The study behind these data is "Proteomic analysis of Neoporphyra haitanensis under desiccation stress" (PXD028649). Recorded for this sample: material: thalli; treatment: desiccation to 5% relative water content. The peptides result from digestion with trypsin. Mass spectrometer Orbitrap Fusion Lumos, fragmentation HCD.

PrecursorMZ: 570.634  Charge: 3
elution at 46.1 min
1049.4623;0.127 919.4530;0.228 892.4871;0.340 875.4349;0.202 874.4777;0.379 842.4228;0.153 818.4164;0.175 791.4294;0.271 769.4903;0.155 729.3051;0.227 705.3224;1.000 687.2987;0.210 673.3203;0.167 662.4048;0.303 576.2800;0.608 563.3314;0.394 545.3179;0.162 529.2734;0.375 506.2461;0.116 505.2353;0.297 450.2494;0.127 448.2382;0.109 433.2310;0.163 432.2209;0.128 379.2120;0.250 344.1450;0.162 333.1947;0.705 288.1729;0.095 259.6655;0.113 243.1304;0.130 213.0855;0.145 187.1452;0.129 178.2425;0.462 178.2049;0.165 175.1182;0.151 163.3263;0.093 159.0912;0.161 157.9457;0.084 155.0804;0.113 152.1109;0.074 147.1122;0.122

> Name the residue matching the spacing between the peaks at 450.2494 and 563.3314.
The gap equals 113.0820 and corresponds to leucine or isoleucine (L/I), which has a residue mass of 113.0841.

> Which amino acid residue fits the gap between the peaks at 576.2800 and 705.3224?
The residue matching the gap of 129.0424 is glutamate (E), residue mass 129.0426.

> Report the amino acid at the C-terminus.
Lysine, i.e. K.

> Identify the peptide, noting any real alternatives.
QLHALVETIEAGDWK
Match probability: 0.99

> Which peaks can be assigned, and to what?
147.1122,y(1)
159.0912,imm W
333.1947,y(2)
379.2120,b(3)
450.2494,b(4)
505.2353,y(4)
545.3179,b(5)-H2O
563.3314,b(5)
576.2800,y(5)
662.4048,b(6)
687.2987,y(6)-H2O
705.3224,y(6)
791.4294,b(7)
818.4164,y(7)
874.4777,b(8)-H2O
892.4871,b(8)
919.4530,y(8)

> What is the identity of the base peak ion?
m/z 705.3224: y(6), the last 6 residues (EAGDWK), charge 1+.

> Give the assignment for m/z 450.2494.
The signal at m/z 450.2494 corresponds to b(4), namely the first 4 residues (QLHA), charge 1+.

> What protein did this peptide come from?
Triosephosphate isomerase (K7WKJ3), residues 196 to 210.

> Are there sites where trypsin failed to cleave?
Missed sites: 0.